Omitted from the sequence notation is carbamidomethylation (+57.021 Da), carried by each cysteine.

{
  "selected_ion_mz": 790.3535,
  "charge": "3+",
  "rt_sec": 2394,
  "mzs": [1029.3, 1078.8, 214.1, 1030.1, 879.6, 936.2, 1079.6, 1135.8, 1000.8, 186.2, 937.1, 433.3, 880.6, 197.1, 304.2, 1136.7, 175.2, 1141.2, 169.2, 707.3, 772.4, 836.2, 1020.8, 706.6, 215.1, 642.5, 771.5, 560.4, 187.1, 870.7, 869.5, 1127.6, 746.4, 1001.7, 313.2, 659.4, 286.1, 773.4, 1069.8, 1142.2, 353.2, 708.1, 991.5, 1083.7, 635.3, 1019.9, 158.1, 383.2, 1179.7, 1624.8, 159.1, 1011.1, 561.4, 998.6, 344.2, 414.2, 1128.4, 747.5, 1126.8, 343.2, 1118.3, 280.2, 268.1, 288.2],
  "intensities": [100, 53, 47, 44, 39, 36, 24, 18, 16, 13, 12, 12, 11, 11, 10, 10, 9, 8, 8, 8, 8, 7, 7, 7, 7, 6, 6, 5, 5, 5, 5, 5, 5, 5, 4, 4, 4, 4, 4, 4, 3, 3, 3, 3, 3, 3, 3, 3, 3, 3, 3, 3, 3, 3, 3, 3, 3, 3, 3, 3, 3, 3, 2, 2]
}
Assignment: VNVGELSEEEREEYASDEER
Posterior probability: 99%
Monoisotopic mass: 2368.0303 Da; Precursor error: +3.5 ppm; Share of listed intensity explained: 63%; From protein: CS domain-containing protein (Tb11.01.3290, Q383D2); Observed mass: 2368.039 Da
Interpreted peaks: y1 (175.2); y2 (304.2); y3 (433.3); y5 (635.3); y7 (869.5); y8 (998.6); y9 (1127.6); y10++ (642.5); y12++ (771.5); y13++ (836.2); y14++ (879.6); y15++ (936.2); y16++ (1000.8); y17++ (1029.3); y18++ (1078.8); y19++ (1135.8); b2 (214.1); b3 (313.2); y1-NH3 (158.1); y2-H2O (286.1); y16-H2O++ (991.5); b2-NH3 (197.1); b4-NH3 (353.2); a2 (186.2); y9 iso1 (1128.4)

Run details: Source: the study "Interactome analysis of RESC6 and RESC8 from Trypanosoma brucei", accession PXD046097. The sample was prepared from Trypanosoma brucei. Recorded for this sample: strain: procyclic form 29-13; material: mitochondrial extract; extract: streptavidin pulldown of biotinylated proteins; genotype: RESC8-TurboID, RESC14 RNAi. enzyme=trypsin. Fragmentation: HCD; instrument: Orbitrap Fusion Lumos. MS2 resolution: low (0.5 m/z tolerance).